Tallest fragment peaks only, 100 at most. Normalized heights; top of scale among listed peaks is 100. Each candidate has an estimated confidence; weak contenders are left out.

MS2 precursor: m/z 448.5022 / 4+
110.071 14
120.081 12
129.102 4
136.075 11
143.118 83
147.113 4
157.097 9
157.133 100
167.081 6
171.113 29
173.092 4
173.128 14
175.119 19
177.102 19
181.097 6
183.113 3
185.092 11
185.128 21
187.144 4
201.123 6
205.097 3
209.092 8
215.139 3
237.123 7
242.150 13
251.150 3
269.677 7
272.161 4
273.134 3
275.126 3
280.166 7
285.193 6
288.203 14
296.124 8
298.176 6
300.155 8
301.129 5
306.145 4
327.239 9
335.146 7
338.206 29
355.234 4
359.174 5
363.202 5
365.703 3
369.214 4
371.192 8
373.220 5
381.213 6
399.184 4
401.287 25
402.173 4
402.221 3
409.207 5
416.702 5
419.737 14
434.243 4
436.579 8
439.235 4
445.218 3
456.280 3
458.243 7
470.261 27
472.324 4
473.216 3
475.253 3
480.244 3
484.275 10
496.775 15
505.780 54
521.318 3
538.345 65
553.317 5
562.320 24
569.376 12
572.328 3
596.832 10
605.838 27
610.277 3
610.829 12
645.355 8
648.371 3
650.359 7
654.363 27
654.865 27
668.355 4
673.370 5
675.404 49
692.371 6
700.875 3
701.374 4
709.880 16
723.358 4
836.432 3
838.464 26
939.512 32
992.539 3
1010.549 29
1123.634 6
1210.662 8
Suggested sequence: AIGIEPSLATYHHIIR
Estimated probability: 0.99
Modified residues: none | Monoisotopic mass: 1789.9839 Da | Backbone bonds with an ion: 14 of 15 | Protein: Small ribosomal subunit protein mS39 (PTCD3, Q96EY7) | Stretches of unproven order: A1-I2
Marked peaks: {"110.071": "imm(H)", "136.075": "imm(Y)", "143.118": "int IG-CO", "157.097": "int PS-CO", "157.133": "a2+", "167.081": "int PS-H2O", "171.113": "int IG", "173.092": "int AT", "173.128": "int SL-CO", "175.119": "y1+", "183.113": "int SL-H2O", "185.092": "int PS", "185.128": "b2+", "201.123": "int SL", "242.150": "b3+", "251.150": "int HI", "269.677": "y4++", "272.161": "int SLA", "273.134": "int YH-CO", "275.126": "int HH", "280.166": "int PSL-H2O", "288.203": "y2+", "298.176": "int PSL", "300.155": "int GIE", "301.129": "int YH", "327.239": "a4+", "338.206": "y5++", "355.234": "b4+", "369.214": "int PSLA", "401.287": "y3+", "402.173": "int TYH", "419.737": "y6++", "436.579": "y11+++", "456.280": "a5+", "470.261": "y7++", "473.216": "int ATYH", "484.275": "b5+", "496.775": "y8-H2O++", "505.780": "y8++", "521.318": "y4-NH3+", "538.345": "y4+", "553.317": "y9-H2O++", "562.320": "y9++", "596.832": "y10-H2O++", "605.838": "y10++", "645.355": "y11-H2O++", "654.363": "y11++", "654.865": "y11++ M+1", "668.355": "b7+", "675.404": "y5+", "709.880": "y12-H2O++", "838.464": "y6+", "939.512": "y7+", "992.539": "y8-H2O+", "1010.549": "y8+", "1123.634": "y9+", "1210.662": "y10+"}

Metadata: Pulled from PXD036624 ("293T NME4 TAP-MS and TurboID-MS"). This one is from Homo sapiens. The sample: strain: HEK293T; material: cells; treatment: bait: NME4. The enzyme used for digestion was trypsin. Spectra from Q Exactive HF, fragmentation method HCD.